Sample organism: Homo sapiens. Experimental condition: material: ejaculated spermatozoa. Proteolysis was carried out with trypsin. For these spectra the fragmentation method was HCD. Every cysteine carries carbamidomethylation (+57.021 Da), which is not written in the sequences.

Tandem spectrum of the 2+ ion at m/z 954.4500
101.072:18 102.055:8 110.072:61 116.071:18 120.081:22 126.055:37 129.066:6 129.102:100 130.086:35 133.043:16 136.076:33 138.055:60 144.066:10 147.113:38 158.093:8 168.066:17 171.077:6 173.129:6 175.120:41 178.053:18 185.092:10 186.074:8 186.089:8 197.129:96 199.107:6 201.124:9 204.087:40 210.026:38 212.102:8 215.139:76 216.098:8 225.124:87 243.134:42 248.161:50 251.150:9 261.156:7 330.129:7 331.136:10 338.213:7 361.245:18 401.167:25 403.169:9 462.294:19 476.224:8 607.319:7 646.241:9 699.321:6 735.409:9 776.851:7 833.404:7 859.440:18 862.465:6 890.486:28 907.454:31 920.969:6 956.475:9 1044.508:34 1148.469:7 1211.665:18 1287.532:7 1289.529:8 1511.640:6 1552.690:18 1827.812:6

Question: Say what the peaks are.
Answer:
* 147.113 = y1
* 248.161 = y2
* 361.245 = y3
* 462.294 = y4
* 735.409 = y6
* 907.454 = y8
* 1044.508 = y9
* 1552.690 = y14
* 776.851 = y14++
* 144.066 = b1
* 243.134 = b2
* 129.102 = y1-H2O
* 130.086 = y1-NH3
* 225.124 = b2-H2O
* 699.321 = b7-H2O
* 116.071 = a1
* 215.139 = a2
* 110.072 = Imm-H
* 120.081 = Imm-F
* 133.043 = Imm-C(cam)

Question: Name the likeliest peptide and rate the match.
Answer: (+42.01)-TVIGCSGFHGDCLTLTK
Estimated confidence: firm
Alternatives: n/a

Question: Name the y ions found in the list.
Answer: y1, y2, y3, y4, y6, y8, y9 and y14.

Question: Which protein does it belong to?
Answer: Proteasome subunit beta type-1 (PSMB1, P20618), residues 78 to 94.

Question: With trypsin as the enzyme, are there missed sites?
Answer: None.